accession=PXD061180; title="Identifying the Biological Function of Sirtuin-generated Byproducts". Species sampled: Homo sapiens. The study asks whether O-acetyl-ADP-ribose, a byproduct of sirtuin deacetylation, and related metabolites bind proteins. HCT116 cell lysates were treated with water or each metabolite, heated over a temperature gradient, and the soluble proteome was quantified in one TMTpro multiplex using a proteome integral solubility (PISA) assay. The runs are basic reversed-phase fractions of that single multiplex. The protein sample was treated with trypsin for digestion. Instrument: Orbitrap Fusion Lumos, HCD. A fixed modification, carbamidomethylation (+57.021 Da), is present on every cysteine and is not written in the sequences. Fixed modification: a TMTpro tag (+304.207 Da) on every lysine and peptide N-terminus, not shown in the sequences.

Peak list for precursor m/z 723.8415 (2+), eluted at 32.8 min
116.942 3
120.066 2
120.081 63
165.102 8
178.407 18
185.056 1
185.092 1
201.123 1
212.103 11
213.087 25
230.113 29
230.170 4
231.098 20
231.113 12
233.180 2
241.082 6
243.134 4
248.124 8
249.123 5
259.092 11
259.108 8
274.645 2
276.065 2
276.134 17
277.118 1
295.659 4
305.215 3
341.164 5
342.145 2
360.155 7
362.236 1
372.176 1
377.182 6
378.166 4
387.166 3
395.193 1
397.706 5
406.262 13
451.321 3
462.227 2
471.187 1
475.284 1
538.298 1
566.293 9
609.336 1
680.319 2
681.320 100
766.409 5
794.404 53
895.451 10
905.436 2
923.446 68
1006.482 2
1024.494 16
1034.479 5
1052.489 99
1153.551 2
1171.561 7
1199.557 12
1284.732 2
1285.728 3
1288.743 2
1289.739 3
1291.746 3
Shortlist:
1. TCDLEEFQT: very high
Modified residues: only the fixed ones; Calculated monoisotopic mass: 1445.6669 Da; Bond coverage: 8 of 8; Protein: Zinc phosphodiesterase ELAC protein 2 (ELAC2, Q9BQ52); Organism: Homo sapiens; Specificity: one end was not made by the enzyme; Residues whose order the peaks leave open: none
Peaks accounted for:
- 120.066: y1+
- 120.081: Imm-F
- 230.113: y2-H2O+
- 231.098: y2-NH3+
- 241.082: internal EE-H2O
- 243.134: internal LE
- 248.124: y2+
- 249.123: internal EF-CO
- 259.092: internal EE
- 259.108: internal EF-H2O
- 276.065: internal CD
- 276.134: internal FQ
- 277.118: internal EF
- 305.215: intact tag
- 372.176: internal LEE
- 377.182: y3-H2O+
- 378.166: y3-NH3+
- 395.193: y3+
- 406.262: b1+
- 538.298: a2+
- 566.293: b2+
- 681.320: b3+
- 766.409: a4+
- 794.404: b4+
- 895.451: a5+
- 905.436: b5-H2O+
- 923.446: b5+
- 1024.494: a6+
- 1034.479: b6-H2O+
- 1052.489: b6+
- 1171.561: a7+
- 1199.557: b7+